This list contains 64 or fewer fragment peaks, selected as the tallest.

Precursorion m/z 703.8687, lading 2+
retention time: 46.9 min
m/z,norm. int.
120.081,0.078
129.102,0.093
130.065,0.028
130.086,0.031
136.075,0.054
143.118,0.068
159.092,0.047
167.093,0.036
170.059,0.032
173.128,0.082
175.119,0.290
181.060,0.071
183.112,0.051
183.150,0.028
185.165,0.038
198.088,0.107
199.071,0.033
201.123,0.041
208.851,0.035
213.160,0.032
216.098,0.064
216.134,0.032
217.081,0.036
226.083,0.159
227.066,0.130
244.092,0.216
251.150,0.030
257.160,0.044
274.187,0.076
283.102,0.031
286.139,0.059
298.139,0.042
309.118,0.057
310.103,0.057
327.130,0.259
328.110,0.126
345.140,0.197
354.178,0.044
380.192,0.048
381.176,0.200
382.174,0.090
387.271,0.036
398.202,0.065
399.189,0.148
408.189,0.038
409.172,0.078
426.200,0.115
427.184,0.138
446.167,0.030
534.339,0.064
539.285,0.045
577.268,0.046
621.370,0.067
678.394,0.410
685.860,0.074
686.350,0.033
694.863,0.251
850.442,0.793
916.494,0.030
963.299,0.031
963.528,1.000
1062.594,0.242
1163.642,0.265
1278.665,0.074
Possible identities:
* QDTVID[+57.0215]GSFIVR	toss-up
* QDTVLD[+57.0215]GSFIVR	toss-up
Leucine and isoleucine cannot be told apart here.
Observed mass: 1405.723 Da
Interpreted peaks, assuming the first:
175.119	y1
274.187	y2
387.271	y3
534.339	y4
621.370	y5
678.394	y6
850.442	y7
963.528	y8
1062.594	y9
1163.642	y10
1278.665	y11
244.092	b2
345.140	b3
257.160	y2-NH3
226.083	b2-H2O
227.066	b2-NH3
327.130	b3-H2O
328.110	b3-NH3
426.200	b4-H2O
427.184	b4-NH3
539.285	b5-H2O
216.098	a2
694.863	prec-H2O^2
173.128	internal TV-CO
183.112	internal TV-H2O
185.165	internal VI-CO
199.071	internal DT-H2O
201.123	internal TV
213.160	internal VI
217.081	internal DT
286.139	internal ID[+57.0215]
120.081	imm(F)

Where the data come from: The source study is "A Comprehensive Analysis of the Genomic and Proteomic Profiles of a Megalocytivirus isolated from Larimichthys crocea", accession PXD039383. Sample origin: Megalocytivirus sp. Sample details: strain: FD201807; material: supernatant of virus-infected cells; genome: OQ475017. Peptides were generated by digestion with trypsin. Setup: Q Exactive HF, HCD.